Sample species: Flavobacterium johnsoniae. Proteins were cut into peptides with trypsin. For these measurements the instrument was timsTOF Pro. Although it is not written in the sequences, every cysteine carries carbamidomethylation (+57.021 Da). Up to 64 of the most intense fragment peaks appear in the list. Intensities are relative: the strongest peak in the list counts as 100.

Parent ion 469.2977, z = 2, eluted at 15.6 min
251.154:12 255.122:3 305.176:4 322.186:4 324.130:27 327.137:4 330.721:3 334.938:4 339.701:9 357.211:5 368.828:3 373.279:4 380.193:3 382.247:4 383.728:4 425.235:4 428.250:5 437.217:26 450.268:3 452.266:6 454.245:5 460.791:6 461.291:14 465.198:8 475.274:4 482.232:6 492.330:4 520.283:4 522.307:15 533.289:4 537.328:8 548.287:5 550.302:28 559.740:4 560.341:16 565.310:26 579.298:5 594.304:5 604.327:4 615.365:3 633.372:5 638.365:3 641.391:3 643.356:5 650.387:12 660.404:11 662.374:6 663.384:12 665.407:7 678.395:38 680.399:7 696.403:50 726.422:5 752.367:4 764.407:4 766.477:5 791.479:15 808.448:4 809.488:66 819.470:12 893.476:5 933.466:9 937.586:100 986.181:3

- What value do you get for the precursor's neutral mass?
  Taking the proton mass 1.00728 off the m/z and then multiplying by 2 gives 936.581 Da.

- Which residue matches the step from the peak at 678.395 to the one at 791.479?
  Gap of 113.084 observed, consistent with residue mass 113.084 for leucine or isoleucine (L/I).

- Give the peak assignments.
  y(3) at 373.28; y(6) at 696.40; y(7) at 809.49; b(4) at 428.25; b(5) at 565.31; b(6) at 678.40; b(6)^2 at 339.70; b(7) at 791.48; y(4)-H2O at 492.33; b(5)-NH3 at 548.29; p at 937.59; internal GEH at 324.13; internal EHL at 380.19; internal LGEH at 437.22

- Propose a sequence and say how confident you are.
  1. KLGEHLLK, 98%

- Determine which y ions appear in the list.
  y3, y6 and y7.